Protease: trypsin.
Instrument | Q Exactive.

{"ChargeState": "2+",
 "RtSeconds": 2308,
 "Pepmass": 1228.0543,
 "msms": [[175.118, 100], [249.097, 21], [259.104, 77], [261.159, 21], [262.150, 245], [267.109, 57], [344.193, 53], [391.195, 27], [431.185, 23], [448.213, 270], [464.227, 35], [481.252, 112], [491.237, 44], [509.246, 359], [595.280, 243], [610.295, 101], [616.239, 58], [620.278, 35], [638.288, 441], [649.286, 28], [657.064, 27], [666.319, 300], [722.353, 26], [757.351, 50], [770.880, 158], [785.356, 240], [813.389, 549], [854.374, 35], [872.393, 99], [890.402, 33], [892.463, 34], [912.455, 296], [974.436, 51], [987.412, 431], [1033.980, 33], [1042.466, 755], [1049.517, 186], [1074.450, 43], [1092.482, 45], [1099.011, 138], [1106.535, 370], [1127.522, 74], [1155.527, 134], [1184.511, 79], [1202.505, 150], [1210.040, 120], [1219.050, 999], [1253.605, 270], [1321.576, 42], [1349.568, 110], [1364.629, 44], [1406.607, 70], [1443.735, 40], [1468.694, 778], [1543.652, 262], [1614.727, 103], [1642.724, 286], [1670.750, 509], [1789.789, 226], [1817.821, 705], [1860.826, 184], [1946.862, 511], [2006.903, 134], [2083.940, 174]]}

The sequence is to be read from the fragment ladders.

Precursor m/z 1228.0543 at 2+ works out to 2454.094 Da neutral mass.

From a start of water plus a proton (19.018), the y ions read from the C-terminal end:
y1 175.118: +156.100 = R
y2 262.150: +87.032 = S
y3 391.195: +129.045 = E
y4 448.213: +57.018 = G
y5 595.280: +147.067 = F
y6 666.319: +71.039 = A
y7 813.389: +147.070 = F
y8 912.455: +99.066 = V
y9 1049.517: +137.062 = H
y10 1106.535: +57.018 = G
y11 1253.605: +147.070 = F
y13 1468.694: +215.089 = a gap (could be N + T, or Q + S, in either order)
y15 1670.750: +202.056 = a gap (could be D + S, in either order)
y16 1817.821: +147.071 = F
y17 1946.862: +129.041 = E
y18 2083.940: +137.078 = H
MH+ - last y ion: 371.16 = an unread stretch

b ions read from the N-terminal end; the starting point is a proton (1.007):
b ion 259.104: +258.097 = maybe E + E
b ion 509.246: +250.142 = a gap (could be H + L/I, in either order)
b ion 638.288: +129.042 = E
b ion 785.356: +147.068 = F
b ion 872.393: +87.037 = S
b ion 987.412: +115.019 = D
b ion 1074.450: +87.038 = S
b ion 1202.505: +128.055 = Q
b ion 1349.568: +147.063 = F
b ion 1406.607: +57.039 = G
b ion 1543.652: +137.045 = H
b ion 1642.724: +99.072 = V
b ion 1789.789: +147.065 = F
b ion 1860.826: +71.037 = A

Between the cleavages of b 259.104 and y 2083.940, by the precursor mass: 113.06 = L/I

So far the sequence reads <258.097>LHEFSDSQFGHVFAFGESR, with masses in place of the unread parts. Any L could be I.

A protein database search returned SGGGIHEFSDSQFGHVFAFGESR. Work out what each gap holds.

258.097 Da is SGGG, whose residues add up to 258.096.
The peptide's calculated mass is 2454.099 Da.

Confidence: 0.99
Annotated peaks: 175.118 (y(1)); 262.150 (y(2)); 391.195 (y(3)); 448.213 (y(4)); 595.280 (y(5)); 666.319 (y(6)); 813.389 (y(7)); 912.455 (y(8)); 1049.517 (y(9)); 1106.535 (y(10)); 1253.605 (y(11)); 1468.694 (y(13)); 1670.750 (y(15)); 1817.821 (y(16)); 1946.862 (y(17)); 2083.940 (y(18)); 1042.466 (y(18)²⁺); 1099.011 (y(19)²⁺); 1127.522 (y(20)²⁺); 259.104 (b(4)); 509.246 (b(6)); 638.288 (b(7)); 785.356 (b(8)); 872.393 (b(9)); 987.412 (b(10)); 1074.450 (b(11)); 1202.505 (b(12)); 1349.568 (b(13)); 1406.607 (b(14)); 1543.652 (b(15)); 1642.724 (b(16)); 1789.789 (b(17)); 1860.826 (b(18)); 431.185 (y(4)-NH3); 649.286 (y(6)-NH3); 1364.629 (y(12)-NH3); 491.237 (b(6)-H2O); 620.278 (b(7)-H2O); 854.374 (b(9)-H2O); 481.252 (a(6)); 610.295 (a(7)); 1321.576 (a(13)); 1614.727 (a(16)); 1219.050 (p-H2O²⁺); 249.097 (int HE-H2O); 267.109 (int HE)